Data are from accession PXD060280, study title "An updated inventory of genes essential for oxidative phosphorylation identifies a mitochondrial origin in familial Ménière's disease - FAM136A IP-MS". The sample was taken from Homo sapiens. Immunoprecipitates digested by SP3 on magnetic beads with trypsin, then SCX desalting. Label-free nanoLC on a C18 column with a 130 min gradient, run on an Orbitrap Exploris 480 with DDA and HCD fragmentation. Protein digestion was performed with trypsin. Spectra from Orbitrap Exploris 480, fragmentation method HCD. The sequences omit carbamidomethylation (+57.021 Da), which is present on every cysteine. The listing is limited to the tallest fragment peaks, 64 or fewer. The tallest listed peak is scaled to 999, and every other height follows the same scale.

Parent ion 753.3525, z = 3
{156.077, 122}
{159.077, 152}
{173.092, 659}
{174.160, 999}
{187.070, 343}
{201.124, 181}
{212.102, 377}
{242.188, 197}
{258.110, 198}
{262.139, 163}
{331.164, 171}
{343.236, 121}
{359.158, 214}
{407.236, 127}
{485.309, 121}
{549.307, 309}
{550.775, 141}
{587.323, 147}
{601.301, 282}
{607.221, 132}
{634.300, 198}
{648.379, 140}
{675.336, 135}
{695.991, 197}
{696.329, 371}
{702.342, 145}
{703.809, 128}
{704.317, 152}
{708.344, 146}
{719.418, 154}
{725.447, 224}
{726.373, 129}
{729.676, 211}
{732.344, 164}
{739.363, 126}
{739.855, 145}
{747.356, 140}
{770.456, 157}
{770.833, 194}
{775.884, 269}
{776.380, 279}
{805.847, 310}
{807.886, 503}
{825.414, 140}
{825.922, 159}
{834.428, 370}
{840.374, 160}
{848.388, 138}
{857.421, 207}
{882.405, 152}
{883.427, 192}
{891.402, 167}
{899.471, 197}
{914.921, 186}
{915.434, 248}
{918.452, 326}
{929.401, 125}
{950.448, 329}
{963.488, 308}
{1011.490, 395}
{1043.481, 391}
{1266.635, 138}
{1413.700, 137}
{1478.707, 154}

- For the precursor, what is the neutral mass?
  Computed: 2257.036 Da. Method: (m/z − 1.00728) × 3.

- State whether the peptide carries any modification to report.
  Yes, the peptide bears oxidation on M19.

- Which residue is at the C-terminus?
  K = lysine.

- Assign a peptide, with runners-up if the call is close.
  #1 ATGEADVHFETHEDAVAAM[Oxidation]LK (confidence 0.99)

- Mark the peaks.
  b2 (173.092); b3-H2O (212.102); y2-H2O (242.188); int(GEA) (258.110); a4 (331.164); y3-CH4SO (343.236); b4 (359.158); y3 (407.236); y5-CH4SO (485.309); y5 (549.307); y10++ (550.775); y11++ (601.301); y6 (648.379); y19+++ (695.991); y19+++ isotope (696.329); b13-H2O++ (703.809); b13-H2O++ isotope (704.317); y7 (719.418); y20+++ (729.676); y13++ (739.363); precursor-H2O+++ (747.356); y14-CH4SO++ (775.884); y14-CH4SO++ isotope (776.380); b15++ (805.847); y14++ (807.886); y8 (834.428); y15++ (857.421); y16++ (914.921); y17-CH4SO++ (918.452); y17++ (950.448); y9 (963.488); y19-CH4SO++ (1011.490); y19++ (1043.481); y12-CH4SO (1266.635); y13-CH4SO (1413.700)